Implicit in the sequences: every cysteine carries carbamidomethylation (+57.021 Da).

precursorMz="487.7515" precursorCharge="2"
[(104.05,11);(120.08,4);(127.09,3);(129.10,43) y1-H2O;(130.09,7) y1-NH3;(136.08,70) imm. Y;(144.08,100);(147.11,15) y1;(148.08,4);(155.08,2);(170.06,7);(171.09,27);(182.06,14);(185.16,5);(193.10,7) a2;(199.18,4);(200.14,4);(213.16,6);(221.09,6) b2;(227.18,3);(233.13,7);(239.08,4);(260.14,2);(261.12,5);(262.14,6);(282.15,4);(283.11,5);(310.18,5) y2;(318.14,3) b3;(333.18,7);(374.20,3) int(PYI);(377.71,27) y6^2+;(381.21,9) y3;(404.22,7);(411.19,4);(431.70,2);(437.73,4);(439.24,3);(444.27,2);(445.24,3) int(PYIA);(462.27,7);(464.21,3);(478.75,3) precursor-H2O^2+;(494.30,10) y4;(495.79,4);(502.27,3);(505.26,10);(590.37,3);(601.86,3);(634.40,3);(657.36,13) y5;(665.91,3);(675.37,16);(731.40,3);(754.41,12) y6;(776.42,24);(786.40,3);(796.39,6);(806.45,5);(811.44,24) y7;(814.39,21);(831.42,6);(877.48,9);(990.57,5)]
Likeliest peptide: YGPYIAYK - 99%
Elemental formula: C49H67N9O12
Calculated monoisotopic mass: 973.4909 Da
Precursor error: -2.5 ppm
Intensity explained: 40%
Cleavages seen: 7 of 7
Neutral mass: 973.488 Da
Probable second peptide in the scan: MKVLIATDKPFAK, 3+, precursor 487.96. Ions: b2 260.14, y4 462.27, y5 590.37, y7 806.45, y8 877.48

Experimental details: The proteins underwent trypsin digestion. Instrument and fragmentation method: Orbitrap Exploris 480, HCD.